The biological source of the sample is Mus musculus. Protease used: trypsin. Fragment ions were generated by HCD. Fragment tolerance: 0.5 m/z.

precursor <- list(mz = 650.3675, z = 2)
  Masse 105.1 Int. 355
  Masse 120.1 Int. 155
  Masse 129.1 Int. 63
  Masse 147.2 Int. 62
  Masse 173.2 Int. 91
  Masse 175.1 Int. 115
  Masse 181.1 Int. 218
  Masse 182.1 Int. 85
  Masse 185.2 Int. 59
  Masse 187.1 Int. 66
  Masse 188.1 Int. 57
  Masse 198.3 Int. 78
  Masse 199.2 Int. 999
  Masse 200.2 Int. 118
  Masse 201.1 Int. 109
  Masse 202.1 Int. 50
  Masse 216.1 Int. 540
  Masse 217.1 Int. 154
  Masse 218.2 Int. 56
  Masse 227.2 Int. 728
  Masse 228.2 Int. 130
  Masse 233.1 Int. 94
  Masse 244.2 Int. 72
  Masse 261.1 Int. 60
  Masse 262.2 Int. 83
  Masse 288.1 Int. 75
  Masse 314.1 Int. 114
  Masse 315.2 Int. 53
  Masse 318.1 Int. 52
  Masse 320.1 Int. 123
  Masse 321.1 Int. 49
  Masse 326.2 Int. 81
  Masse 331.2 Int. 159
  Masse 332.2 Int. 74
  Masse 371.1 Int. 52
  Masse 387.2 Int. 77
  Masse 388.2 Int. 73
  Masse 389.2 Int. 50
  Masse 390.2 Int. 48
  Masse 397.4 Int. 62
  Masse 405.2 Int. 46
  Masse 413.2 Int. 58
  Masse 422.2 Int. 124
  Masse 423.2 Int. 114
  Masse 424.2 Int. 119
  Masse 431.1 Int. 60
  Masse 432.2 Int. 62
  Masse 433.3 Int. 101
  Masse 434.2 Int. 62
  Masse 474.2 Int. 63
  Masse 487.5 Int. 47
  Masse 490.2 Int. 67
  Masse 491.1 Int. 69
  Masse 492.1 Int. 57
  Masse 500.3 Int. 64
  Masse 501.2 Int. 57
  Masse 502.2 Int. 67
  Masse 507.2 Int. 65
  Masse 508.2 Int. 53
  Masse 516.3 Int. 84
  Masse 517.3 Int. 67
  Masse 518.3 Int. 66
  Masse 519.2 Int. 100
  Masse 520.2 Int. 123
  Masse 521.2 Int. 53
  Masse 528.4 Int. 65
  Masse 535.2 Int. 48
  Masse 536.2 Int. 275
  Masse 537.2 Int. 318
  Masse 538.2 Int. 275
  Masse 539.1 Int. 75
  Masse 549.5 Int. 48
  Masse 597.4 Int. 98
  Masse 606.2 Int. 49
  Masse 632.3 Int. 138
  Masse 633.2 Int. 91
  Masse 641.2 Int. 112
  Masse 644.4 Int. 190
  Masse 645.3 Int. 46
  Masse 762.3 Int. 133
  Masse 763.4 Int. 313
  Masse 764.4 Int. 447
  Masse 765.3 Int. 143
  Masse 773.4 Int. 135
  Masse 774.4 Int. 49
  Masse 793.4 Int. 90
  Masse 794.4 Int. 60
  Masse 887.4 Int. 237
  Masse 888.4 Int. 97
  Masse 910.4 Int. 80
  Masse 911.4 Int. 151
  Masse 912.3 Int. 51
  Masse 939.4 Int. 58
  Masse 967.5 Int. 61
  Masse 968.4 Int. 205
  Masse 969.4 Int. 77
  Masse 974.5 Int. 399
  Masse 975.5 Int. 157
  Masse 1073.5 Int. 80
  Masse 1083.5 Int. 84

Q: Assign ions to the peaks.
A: 199.2 (a2+), 227.2 (b2+), 974.5 (y8+), 537.2 (y9++), 887.4 (y7+), 644.4 (y5+), 975.5 (y8+ isotope), 773.4 (y6+), 175.1 (y1+), 888.4 (y7+ isotope), 516.3 (y4+), 326.2 (b3+), 1073.5 (y9+), 387.2 (y3+), 288.1 (y2+), 413.2 (b4+), 774.4 (y6+ isotope), 645.3 (y5+ isotope)

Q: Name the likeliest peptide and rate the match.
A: LIVSNEQEVLR
Confidence: confident, 99%

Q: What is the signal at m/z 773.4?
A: You are looking at y6+ at m/z 773.4, which corresponds to the last 6 residues (EQEVLR), charge 1+.